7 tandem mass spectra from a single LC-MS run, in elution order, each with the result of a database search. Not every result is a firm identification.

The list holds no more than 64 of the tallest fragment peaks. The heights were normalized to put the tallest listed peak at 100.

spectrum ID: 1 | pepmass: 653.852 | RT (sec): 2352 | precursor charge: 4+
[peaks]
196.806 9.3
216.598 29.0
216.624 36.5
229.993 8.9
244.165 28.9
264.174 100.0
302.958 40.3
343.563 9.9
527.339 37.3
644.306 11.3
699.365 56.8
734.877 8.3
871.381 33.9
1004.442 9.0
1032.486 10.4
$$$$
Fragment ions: y4^2 at 264.17, y4 at 527.34, y13^2 at 699.37, y14^2 at 734.88
Putative IDs:
1) ILKTVNATGSSAAPGSSDKPSDPRVR selected as M+1, probability 60%
Measured neutral mass: 2611.379 Da (M+1 peak)

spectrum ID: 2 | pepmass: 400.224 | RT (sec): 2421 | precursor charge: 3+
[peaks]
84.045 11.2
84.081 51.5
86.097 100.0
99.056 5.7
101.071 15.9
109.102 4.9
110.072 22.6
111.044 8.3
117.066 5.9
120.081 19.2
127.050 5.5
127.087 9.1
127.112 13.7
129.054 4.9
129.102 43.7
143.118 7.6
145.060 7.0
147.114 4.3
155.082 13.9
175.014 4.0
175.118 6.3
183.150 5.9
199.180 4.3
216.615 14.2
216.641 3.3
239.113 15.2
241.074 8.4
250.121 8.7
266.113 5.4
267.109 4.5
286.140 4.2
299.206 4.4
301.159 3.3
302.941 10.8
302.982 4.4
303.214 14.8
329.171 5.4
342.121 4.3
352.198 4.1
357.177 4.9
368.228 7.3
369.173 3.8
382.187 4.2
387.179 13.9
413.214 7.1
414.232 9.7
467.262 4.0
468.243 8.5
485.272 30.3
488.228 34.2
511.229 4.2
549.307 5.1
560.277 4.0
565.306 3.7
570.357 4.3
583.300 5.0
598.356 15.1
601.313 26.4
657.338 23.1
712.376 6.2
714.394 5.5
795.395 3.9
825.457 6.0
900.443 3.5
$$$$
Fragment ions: immonium K-NH3 at 84.08, immonium L/I at 86.10, immonium H at 110.07, y1-H2O at 129.10, y1 at 147.11, int. TH at 239.11, int. HC at 241.07, y2 at 250.12, int. AVD at 286.14, b3 at 299.21, y5^2 at 301.16, int. THC at 342.12, int. LTH at 352.20, int. AVDA at 357.18, y3 at 387.18, b4 at 414.23, b5-H2O at 467.26, b5-NH3 at 468.24, b5 at 485.27, y4 at 488.23, a6 at 570.36, y5-H2O at 583.30, b6 at 598.36, y5 at 601.31, y6 at 714.39
Putative IDs:
1) KAVDALLTHCK, probability 99%
PTMs: none; Formula: C52H91N15O15S; Backbone bonds with an ion: 8 of 10; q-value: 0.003; Protein: Ribosomal L1 domain-containing protein 1 (RSL1D1, O76021); Location: 38-48; Measured neutral mass: 1197.650 Da

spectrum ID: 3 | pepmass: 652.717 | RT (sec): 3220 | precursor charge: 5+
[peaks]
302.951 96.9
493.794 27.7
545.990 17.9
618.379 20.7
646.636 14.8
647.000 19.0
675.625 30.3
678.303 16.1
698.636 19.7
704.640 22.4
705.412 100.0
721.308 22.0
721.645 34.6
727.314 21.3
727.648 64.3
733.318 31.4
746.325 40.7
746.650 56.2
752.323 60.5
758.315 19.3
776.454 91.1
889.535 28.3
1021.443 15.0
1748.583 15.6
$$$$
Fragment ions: y10^2 at 493.79, y6 at 618.38, y7 at 705.41, b22^3 at 758.32, y8 at 776.45, y9 at 889.54, b19^2 at 1021.44
Putative IDs:
1) EGKDNVPEHFSGRAEDADSSSGPLASSSLLAK selected as M+1, probability 60%
Measured neutral mass: 3258.549 Da (M+1 peak)

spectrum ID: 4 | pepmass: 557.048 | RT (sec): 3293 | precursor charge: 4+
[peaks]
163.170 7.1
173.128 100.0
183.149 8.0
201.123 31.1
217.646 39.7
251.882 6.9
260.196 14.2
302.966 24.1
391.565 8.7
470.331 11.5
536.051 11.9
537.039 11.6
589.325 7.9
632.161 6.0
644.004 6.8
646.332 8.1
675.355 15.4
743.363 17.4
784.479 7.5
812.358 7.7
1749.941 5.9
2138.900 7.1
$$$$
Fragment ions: a2 at 173.13, b2 at 201.12, y2 at 260.20, y4 at 470.33, y18^3 at 675.36
Putative IDs:
1) SLAGMKYHVMANHNSLPILK selected as M+1, probability 55%
Measured neutral mass: 2224.163 Da (M+1 peak)

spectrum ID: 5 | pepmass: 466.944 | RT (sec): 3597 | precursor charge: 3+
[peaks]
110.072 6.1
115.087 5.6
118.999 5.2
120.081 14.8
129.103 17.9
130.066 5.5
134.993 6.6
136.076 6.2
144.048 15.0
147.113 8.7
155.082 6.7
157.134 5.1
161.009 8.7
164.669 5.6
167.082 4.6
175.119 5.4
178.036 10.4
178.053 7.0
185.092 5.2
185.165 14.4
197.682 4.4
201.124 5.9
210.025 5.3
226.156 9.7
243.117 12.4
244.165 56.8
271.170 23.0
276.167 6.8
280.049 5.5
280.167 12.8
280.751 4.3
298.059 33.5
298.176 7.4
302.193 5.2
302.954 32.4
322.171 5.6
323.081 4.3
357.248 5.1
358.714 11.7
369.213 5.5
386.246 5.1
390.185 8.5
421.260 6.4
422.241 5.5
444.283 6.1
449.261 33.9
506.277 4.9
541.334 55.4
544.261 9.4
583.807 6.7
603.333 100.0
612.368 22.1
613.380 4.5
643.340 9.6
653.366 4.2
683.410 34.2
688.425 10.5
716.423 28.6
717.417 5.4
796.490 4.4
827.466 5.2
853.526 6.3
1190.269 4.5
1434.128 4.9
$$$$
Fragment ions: immonium F at 120.08, y1-H2O at 129.10, y1 at 147.11, int. PG at 155.08, int. PS-H2O at 167.08, int. PS at 185.09, int. SL at 201.12, y2-H2O at 226.16, y2 at 244.17, y5^2 at 271.17, y6-NH3^2 at 298.18, b2 at 302.19, y3 at 357.25, b6^2 at 358.71, int. APSL at 369.21, a3 at 421.26, y4 at 444.28, b3 at 449.26, y5 at 541.33, b5 at 603.33, y6 at 612.37, y7 at 683.41, a6 at 688.43, b6 at 716.42, y8 at 796.49, y9 at 853.53
Putative IDs:
1) K(me3)MFPGLAAPSLPK, probability 80%
Measured neutral mass: 1397.810 Da

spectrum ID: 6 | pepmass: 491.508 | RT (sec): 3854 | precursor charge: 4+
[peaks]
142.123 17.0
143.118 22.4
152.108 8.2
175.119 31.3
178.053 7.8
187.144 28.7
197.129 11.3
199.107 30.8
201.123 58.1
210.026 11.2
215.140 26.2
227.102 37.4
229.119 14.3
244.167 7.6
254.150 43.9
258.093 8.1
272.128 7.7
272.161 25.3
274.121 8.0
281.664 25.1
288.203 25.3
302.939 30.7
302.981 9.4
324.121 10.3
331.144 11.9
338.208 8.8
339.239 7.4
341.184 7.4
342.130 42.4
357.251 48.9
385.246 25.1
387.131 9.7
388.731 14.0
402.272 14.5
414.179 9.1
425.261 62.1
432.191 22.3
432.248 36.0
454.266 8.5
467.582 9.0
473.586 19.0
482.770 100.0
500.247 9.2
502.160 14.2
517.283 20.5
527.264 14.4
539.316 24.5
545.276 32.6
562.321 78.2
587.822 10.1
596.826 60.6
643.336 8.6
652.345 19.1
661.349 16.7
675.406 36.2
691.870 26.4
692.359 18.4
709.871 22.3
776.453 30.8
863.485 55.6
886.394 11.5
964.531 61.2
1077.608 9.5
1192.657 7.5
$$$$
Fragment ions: y1 at 175.12, a2 at 187.14, b2-H2O at 197.13, int. PQ(deam)-CO at 199.11, int. DI-CO at 201.12, b2 at 215.14, int. PQ(deam) at 227.10, int. DI at 229.12, a3 at 244.17, b3-H2O at 254.15, int. C(cam)P at 258.09, b3 at 272.16, int. IC(cam) at 274.12, y4^2 at 281.66, y2 at 288.20, int. GIC(cam) at 331.14, y5^2 at 338.21, int. PQ(deam)D at 342.13, a4 at 357.25, b4 at 385.25, int. C(cam)PQ(deam) at 387.13, y6^2 at 388.73, y3 at 425.26, int. TGIC(cam) at 432.19, y7^2 at 432.25, y12^3 at 473.59, y8^2 at 482.77, int. C(cam)PQ(deam)D at 502.16, a5 at 517.28, b5-H2O at 527.26, y9^2 at 539.32, b5 at 545.28, y4 at 562.32, y10-H2O^2 at 587.82, y10^2 at 596.83, y11-H2O^2 at 652.35, y11^2 at 661.35, y5 at 675.41, y12^2 at 709.87, y6 at 776.45, y7 at 863.49, b8 at 886.39, y8 at 964.53, y9 at 1077.61, y10 at 1192.66
Putative IDs:
1) LTGIC(cam)PQ(deam)DITSTLHHLR, probability 99%
PTMs: carbamidomethylation on C5 and deamidation on Q7; Formula: C84H139N25O27S; Backbone bonds with an ion: 15 of 16; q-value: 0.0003; Protein: Histone acetyltransferase KAT6A (KAT6A, Q92794); Location: 719-735; Measured neutral mass: 1962.003 Da

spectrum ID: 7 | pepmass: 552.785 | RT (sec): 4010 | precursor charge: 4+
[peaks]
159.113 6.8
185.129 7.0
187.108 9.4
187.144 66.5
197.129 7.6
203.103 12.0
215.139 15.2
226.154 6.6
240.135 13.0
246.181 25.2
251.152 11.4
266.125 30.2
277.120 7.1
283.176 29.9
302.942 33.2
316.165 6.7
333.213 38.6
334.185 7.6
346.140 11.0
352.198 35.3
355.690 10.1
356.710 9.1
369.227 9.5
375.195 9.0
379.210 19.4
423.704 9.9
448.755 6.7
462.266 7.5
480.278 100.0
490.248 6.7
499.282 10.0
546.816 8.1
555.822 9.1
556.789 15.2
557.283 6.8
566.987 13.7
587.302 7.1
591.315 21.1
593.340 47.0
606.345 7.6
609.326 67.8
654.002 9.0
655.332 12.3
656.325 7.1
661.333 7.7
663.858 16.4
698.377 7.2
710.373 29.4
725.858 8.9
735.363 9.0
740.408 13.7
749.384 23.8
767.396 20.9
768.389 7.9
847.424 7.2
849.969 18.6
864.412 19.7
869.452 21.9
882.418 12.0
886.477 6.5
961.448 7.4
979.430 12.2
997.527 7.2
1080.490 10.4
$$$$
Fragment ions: int. SV-CO at 159.11, int. SV at 187.11, a2 at 187.14, b2-H2O at 197.13, b2 at 215.14, y2 at 246.18, int. LH at 251.15, int. HQ at 266.13, int. FE at 277.12, y3 at 333.21, b3-H2O at 334.19, b3 at 352.20, y6^2 at 355.69, y7-H2O^2 at 375.20, int. LHQ at 379.21, y4-H2O at 462.27, y4 at 480.28, y13^3 at 490.25, b8^2 at 499.28, b9-H2O^2 at 546.82, b9^2 at 555.82, y5-H2O at 591.32, b5 at 593.34, b10^2 at 606.35, y5 at 609.33, y12-H2O^2 at 661.33, b11^2 at 663.86, y6 at 710.37, y13-H2O^2 at 725.86, b6 at 740.41, y7-H2O at 749.38, y7 at 767.40, y8-H2O at 864.41, b7 at 869.45, y8 at 882.42, y9-H2O at 979.43, y10-H2O at 1080.49
Putative IDs:
1) TLHQIFEKLTDN(deam)GTEFSVK, probability 99%
PTMs: deamidation on N12; Formula: C99H154N24O33; Backbone bonds with an ion: 15 of 18; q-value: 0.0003; Protein: Kinesin-like protein KIF11 (KIF11, P52732); Location: 139-157; Measured neutral mass: 2207.111 Da

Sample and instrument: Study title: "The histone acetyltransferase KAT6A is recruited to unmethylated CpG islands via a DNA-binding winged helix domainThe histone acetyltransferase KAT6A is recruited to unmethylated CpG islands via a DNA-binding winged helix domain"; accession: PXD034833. Organism: Homo sapiens. The sample: strain: HEK293; material: cells; extract: FLAG immunoprecipitation. Protease used: trypsin. Setup: Q Exactive HF, HCD.